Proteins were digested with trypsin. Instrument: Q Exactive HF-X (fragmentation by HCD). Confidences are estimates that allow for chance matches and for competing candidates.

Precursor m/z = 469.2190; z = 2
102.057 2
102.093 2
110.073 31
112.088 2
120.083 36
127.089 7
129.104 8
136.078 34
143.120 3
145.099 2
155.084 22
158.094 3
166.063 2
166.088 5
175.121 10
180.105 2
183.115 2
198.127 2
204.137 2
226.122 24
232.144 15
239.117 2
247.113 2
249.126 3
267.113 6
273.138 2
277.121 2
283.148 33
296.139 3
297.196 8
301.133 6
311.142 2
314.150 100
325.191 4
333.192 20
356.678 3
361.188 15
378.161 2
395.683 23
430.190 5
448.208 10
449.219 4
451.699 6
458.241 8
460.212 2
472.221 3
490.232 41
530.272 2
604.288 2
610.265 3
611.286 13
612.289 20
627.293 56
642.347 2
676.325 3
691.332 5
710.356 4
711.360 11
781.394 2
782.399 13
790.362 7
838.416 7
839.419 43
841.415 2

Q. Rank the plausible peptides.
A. FYHEEGR (firm)

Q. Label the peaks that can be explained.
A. 102.057 -> imm. E, 110.073 -> imm. H, 112.088 -> imm. R-NH3, 120.083 -> imm. F, 136.078 -> imm. Y, 158.094 -> y1-NH3, 175.121 -> y1, 232.144 -> y2, 239.117 -> int(HE-CO), 267.113 -> int(HE), 273.138 -> int(YH-CO), 283.148 -> a2, 301.133 -> int(YH), 311.142 -> b2, 314.150 -> y5++, 361.188 -> y3, 395.683 -> y6++, 430.190 -> b3-H2O, 448.208 -> b3, 460.212 -> precursor-H2O++, 472.221 -> y4-H2O, 490.232 -> y4, 610.265 -> y5-NH3, 627.293 -> y5, 790.362 -> y6

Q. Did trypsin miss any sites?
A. No missed sites.